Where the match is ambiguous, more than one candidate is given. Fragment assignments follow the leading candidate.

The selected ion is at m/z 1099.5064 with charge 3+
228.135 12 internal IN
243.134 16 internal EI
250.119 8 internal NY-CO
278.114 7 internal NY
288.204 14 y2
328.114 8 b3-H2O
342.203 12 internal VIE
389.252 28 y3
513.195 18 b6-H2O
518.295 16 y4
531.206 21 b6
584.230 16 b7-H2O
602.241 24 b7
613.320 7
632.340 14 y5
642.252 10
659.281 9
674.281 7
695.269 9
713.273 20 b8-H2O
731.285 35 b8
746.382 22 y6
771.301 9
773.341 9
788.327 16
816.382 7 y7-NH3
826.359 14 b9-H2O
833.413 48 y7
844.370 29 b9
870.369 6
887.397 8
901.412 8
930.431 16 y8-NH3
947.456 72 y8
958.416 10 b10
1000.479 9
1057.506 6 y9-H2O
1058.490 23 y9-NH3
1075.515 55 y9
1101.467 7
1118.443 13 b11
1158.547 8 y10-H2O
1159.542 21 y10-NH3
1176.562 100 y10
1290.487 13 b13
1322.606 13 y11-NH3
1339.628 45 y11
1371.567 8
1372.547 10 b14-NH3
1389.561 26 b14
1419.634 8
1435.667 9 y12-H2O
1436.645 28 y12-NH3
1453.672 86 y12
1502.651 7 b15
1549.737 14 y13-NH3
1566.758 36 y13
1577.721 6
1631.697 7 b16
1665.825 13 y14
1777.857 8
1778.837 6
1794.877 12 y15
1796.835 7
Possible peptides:
1) DTEGGAAEINC(cam)N(deam)GVIEVINYTQNSNNETLR (confidence 95%)
Mods: carbamidomethylation on C11 and deamidation on N12
Formula: C134H214N40O55S
Theoretical neutral mass: 3295.4899 Da
Share of listed intensity explained: 87%
Backbone bonds with an ion: 22 of 29
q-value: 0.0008
Protein match: SRSF protein kinase 1 (SRPK1, Q96SB4)
Residues: 346-375
Precursor neutral mass: 3295.497 Da

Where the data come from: Source organism: Homo sapiens. Recorded for this sample: time: 7 h; method: label-free. Digestion was done with trypsin. Acquired with HCD fragmentation.